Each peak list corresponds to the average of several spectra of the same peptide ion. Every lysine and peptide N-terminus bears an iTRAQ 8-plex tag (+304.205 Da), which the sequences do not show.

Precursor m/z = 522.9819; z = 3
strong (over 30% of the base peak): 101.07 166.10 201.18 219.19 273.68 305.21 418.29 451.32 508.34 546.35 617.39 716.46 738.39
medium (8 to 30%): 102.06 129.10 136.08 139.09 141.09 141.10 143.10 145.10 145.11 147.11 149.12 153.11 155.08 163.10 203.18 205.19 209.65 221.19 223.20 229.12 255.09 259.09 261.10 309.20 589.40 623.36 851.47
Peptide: LQAVLDN(+0.98)GK, 99%
Formula: C55[13C]14H119N17[15N]2O21 | Calculated monoisotopic mass: 1565.9238 Da | Share of listed intensity explained: 50% | Protein's organism: Escherichia coli | Stretches of unproven order: none
Ion assignments:
451.32 y1
508.34 y2
623.36 y3
738.39 y4
851.47 y5
418.29 b1
546.35 b2
617.39 b3
716.46 b4
589.40 a3
229.12 int LD
101.07 imm Q
305.21 tag ion

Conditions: Derived from Escherichia coli. MS/MS fragmentation: HCD.